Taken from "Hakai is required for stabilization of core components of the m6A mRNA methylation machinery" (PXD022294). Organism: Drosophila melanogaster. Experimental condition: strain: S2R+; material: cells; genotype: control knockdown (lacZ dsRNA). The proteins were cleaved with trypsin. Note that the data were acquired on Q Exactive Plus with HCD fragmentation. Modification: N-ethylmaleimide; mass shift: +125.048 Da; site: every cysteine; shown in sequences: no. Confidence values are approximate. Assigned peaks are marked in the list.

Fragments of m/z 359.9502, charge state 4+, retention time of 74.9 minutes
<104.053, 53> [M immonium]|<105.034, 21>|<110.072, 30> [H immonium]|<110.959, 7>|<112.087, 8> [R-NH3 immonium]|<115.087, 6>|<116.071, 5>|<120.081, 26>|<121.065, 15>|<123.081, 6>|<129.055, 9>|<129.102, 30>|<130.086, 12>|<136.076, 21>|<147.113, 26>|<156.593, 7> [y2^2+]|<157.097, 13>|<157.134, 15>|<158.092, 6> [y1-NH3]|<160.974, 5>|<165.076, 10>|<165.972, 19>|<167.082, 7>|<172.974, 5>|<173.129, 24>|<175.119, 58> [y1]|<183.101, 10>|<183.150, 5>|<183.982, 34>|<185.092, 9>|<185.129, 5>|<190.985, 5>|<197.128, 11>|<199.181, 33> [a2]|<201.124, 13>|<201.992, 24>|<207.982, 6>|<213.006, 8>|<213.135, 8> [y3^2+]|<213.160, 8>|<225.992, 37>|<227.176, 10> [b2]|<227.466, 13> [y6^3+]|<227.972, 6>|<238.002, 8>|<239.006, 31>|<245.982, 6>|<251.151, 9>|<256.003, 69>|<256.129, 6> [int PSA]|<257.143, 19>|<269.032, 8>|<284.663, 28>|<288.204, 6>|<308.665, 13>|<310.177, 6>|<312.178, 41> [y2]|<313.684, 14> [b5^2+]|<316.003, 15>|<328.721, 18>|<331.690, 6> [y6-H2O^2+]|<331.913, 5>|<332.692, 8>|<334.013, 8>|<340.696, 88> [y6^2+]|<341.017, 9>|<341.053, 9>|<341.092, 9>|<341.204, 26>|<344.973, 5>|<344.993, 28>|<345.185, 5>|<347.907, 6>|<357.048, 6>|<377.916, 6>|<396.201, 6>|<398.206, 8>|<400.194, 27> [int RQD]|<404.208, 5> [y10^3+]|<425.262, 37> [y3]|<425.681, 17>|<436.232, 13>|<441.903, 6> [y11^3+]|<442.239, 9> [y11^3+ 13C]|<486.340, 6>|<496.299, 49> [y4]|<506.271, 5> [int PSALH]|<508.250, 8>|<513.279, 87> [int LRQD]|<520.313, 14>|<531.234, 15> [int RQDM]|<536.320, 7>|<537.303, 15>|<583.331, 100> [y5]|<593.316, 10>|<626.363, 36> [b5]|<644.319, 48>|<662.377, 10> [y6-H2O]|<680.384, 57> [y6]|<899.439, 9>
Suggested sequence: ILRQDMPSALHR 99%
Monoisotopic mass: 1435.7718 Da | Matched intensity: 46% | Bond coverage: 9 of 11 | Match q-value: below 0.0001 | Taxon: Drosophila melanogaster | Order not shown by the fragments: R3-D5